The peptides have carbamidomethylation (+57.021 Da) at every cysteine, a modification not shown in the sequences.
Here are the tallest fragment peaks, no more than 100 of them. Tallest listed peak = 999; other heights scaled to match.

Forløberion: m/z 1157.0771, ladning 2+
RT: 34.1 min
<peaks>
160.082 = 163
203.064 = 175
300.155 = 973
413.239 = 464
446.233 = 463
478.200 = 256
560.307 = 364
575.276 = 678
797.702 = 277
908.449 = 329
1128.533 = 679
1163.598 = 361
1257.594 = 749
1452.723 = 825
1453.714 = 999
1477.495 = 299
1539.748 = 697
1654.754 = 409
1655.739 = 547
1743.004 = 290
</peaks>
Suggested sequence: ADLLFVDSPVGAGYSFVEGNQK (0.90)
Molecular formula: C105H157N25O34; Monoisotopic mass: 2312.1325 Da; Bonds covered: 10 of 21; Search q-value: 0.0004; Measured neutral mass: 2312.140 Da; Order not fixed by the main ion series: A1-L3, P9-A12, G13-Y14, S15-V17, G19-K22
Explained peaks:
446.233: y4+
575.276: y5+
908.449: y8+
1128.533: y10+
1452.723: y14+
1539.748: y15+
1654.754: y16+
300.155: b3+
413.239: b4+
560.307: b5+
1453.714: y14+ 13C

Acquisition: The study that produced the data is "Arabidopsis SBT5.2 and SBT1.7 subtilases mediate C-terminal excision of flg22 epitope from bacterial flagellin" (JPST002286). Conditions of this sample: organism: Arabidopsis thaliana; strain: Columbia; material: native 2D gel piece of submerged culture medium; genotype: wild type; medium: B5 liquid medium with 1% sucrose; extract: in-gel Lys-C/trypsin digest. Protease: trypsin. Instrument and fragmentation method: Q Exactive, HCD.